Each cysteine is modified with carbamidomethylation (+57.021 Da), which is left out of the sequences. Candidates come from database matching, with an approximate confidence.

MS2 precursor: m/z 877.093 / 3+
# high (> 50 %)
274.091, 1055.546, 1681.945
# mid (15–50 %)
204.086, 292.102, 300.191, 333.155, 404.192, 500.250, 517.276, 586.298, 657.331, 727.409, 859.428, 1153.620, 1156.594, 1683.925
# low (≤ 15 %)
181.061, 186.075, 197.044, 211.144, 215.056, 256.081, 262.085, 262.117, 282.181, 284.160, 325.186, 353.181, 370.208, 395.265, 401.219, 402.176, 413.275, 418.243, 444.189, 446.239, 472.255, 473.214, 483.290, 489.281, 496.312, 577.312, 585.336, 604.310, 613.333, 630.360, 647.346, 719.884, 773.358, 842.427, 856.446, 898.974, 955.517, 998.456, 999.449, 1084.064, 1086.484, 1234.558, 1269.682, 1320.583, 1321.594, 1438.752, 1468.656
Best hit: LSVLITPVPDTQAATR, carrying O-linked sugar of composition HexNAc1Hex1NeuAc2 (+947.323 Da) at an undetermined site (good)
Assignments: ox HexNAc-H2O (186.075) | ox HexNAc (204.086) | ox NeuAc-H2O (274.091) | b_3-H2O (282.181) | ox NeuAc (292.102) | b_3 (300.191) | b_4-H2O (395.265) | y_4-NH3 (401.219) | b_4 (413.275) | y_4 (418.243) | y_6 (647.346) | y_8 (859.428) | y_10 (1055.546) | y_11 (1156.594) | y_12 (1269.682) | Y0 (1681.945)

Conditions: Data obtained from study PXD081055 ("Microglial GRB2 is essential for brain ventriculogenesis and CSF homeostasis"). Sampled organism(s): Mus musculus. Recorded for this sample: material: whole brain; genotype: wild type (Grb2 fl/fl control). Cleaved with trypsin. Fragment spectra were generated by HCD and measured on Q Exactive Plus.